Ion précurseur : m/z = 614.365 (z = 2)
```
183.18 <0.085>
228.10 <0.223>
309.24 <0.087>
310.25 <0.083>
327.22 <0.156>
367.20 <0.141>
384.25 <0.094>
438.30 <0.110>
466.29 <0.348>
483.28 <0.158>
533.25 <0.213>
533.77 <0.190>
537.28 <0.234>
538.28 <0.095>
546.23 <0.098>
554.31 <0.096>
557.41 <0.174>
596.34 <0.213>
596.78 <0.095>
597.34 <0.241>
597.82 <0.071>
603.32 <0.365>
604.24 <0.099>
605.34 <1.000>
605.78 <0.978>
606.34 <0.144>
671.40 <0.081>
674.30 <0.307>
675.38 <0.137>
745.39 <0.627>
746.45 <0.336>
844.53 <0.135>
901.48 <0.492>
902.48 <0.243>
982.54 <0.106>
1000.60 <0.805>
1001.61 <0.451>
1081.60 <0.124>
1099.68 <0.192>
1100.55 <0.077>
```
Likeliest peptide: KVVGGTEPLTVK
Certainty: 0.99
Formula: C55H98N14O17
Matched intensity: 46%
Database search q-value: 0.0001
Source protein: Large ribosomal subunit protein uL15/eL18 domain-containing protein (AB1Y20_007127, A0AB34J2S0)
Residues: 170-181
Neutral mass: 1226.715 Da
Order not shown by the fragments: G5-E7, P8-T10
Peak annotations: 605.34 -> precursor-H2O 2+ | 1000.60 -> y10 | 901.48 -> y9 | 1001.61 -> y10 isotope | 902.48 -> y9 isotope | 228.10 -> b2 | 1099.68 -> y11 | 557.41 -> y5 | 327.22 -> b3 | 367.20 -> b4-NH3 | 844.53 -> y8 | 1081.60 -> b11 | 982.54 -> b10 | 384.25 -> b4 | 309.24 -> b3-H2O | 671.40 -> b7 | 1100.55 -> y11 isotope

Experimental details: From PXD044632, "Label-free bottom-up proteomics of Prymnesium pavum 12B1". The origin of the sample is Prymnesium parvum. Recorded for this sample: strain: 12B1; material: lyophilized cell pellet; extract: tryptic peptides (urea/SDS lysate). Protease for the digest: trypsin. Spectra from Orbitrap Fusion, fragmentation method CID. Fragment masses are of low resolution, good to about 0.5 m/z.